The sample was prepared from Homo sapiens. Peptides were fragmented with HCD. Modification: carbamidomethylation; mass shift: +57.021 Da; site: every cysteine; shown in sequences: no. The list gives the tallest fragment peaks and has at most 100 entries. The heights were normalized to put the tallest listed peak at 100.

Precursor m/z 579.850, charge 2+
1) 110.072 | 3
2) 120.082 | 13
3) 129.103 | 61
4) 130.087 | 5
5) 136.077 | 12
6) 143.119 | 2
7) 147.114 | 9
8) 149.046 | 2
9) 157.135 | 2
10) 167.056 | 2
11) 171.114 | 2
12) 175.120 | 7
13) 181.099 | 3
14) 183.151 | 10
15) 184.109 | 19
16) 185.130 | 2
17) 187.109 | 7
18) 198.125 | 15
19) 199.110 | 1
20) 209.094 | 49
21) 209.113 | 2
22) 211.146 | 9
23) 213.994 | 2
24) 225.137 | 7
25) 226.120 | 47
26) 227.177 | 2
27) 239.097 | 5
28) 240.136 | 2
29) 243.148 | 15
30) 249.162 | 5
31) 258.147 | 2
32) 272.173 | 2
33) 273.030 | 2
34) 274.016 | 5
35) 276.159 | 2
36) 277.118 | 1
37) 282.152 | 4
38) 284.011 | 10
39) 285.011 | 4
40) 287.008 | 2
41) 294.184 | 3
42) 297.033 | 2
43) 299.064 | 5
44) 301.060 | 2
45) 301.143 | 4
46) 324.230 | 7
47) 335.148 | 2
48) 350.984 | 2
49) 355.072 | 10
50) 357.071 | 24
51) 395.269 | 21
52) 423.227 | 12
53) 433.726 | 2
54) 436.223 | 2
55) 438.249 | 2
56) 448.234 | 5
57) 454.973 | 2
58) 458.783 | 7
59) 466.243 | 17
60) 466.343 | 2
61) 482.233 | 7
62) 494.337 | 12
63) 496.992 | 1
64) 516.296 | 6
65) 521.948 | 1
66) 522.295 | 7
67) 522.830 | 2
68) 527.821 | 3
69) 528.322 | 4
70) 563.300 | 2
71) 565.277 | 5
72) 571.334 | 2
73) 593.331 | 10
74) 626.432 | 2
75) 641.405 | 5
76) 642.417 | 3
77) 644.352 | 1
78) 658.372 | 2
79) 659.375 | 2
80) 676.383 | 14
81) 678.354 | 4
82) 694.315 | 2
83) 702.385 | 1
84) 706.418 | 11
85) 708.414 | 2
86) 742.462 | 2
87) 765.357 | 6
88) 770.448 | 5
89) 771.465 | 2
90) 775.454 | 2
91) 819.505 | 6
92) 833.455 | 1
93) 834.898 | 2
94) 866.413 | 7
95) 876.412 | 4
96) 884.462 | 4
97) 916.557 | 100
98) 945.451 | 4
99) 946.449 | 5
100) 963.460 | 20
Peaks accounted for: y1 +K at 147.114, y2 +E at 276.159, y3 +F at 423.227, y4 +V at 522.295, y5 +A at 593.331, y6 +I at 706.418, y7 +I at 819.505, y8 +P at 916.557, y8++ at 458.783, y9++ +K at 522.830, b2 +NK at 243.148, y1-H2O at 129.103, y1-NH3 at 130.087, y2-H2O at 258.147, b2-H2O at 225.137, b2-NH3 at 226.120, prec-NH3++ at 571.334, internal PII at 324.230, internal PIIA at 395.269, internal PIIAV at 494.337, internal PIIAVF at 641.405, F immonium at 120.082
Candidate sequences:
#1 NKPIIAVFEK [very high, 99%]
Modified residues: none; Elemental formula: C55H91N13O14; Monoisotopic mass: 1157.6808 Da; Explained intensity: 47%; Bonds covered: 9 of 9; Measured neutral mass: 1157.685 Da; Residues the ladder does not order: none